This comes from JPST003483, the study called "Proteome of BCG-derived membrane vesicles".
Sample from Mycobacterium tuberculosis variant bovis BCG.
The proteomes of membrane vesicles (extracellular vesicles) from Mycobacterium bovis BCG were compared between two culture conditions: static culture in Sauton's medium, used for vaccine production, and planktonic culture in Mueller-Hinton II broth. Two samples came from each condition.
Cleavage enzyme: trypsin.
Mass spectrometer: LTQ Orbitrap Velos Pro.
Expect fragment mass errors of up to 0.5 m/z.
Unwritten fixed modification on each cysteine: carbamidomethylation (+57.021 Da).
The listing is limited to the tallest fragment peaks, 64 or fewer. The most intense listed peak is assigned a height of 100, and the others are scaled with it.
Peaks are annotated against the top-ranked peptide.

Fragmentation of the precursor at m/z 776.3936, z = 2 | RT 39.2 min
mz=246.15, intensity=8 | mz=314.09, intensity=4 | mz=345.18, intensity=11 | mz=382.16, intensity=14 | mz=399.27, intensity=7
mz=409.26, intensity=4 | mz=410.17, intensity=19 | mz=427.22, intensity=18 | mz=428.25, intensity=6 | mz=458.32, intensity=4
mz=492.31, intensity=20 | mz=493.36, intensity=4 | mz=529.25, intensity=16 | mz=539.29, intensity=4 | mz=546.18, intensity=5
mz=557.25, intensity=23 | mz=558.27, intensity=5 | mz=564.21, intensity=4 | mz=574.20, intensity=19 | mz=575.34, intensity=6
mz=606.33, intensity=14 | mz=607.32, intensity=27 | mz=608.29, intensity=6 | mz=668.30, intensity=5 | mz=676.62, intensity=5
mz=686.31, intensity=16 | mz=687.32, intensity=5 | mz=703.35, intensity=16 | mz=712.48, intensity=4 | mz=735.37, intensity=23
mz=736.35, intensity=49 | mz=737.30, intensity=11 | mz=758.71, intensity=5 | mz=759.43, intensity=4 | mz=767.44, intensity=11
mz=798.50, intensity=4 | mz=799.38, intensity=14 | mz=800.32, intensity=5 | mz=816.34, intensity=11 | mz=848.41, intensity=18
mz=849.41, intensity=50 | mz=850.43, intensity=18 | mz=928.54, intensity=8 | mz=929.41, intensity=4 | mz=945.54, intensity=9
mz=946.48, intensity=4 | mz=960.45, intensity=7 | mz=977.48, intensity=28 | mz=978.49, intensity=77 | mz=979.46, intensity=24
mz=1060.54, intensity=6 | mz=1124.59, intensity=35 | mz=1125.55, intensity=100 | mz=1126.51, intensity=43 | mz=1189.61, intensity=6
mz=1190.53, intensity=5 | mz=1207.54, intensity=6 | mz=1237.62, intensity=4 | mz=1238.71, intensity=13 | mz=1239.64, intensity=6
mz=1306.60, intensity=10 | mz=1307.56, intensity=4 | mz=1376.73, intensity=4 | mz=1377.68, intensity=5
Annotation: y2+ at 246.15, y3+ at 345.18, y4+ at 492.31, y5+ at 607.32, y6+ at 736.35, y7+ at 849.41, y8+ at 978.49, y9+ at 1125.55, y10+ at 1238.71, y12++ at 712.48, b4+ at 314.09, b5+ at 427.22, b6+ at 574.20, b7+ at 703.35, b8+ at 816.34, b9+ at 945.54, b10+ at 1060.54, b11+ at 1207.54, b12+ at 1306.60, b13+ at 1377.68, y8-H2O+ at 960.45, b5-H2O+ at 409.26, b5-NH3+ at 410.17, b6-NH3+ at 557.25, b7-NH3+ at 686.31, b8-H2O+ at 798.50, b8-NH3+ at 799.38, b11-H2O+ at 1189.61, a5+ at 399.27, parent-H2O++ at 767.44, b5+ 13C at 428.25, y4+ 13C at 493.36, b6-NH3+ 13C at 558.27, b6+ 13C at 575.34, y5+ 13C at 608.29, b7-NH3+ 13C at 687.32, y6+ 13C at 737.30, b8-NH3+ 13C at 800.32, y7+ 13C at 850.43, b9+ 13C at 946.48, y8+ 13C at 979.46, y9+ 13C at 1126.51, y10+ 13C at 1239.64, b12+ 13C at 1307.56
Assignment: AGANLFELEN(deam)FVAR - probable, 90%
Mods: deamidation on N10
Chemical formula: C70H106N18O22
Calculated mass: 1550.7729 Da
Mass error: -0.2 ppm
Cleavages seen: 11 of 13
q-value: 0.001
From protein: Bacterioferritin BfrB (bfrB, P9WNE5)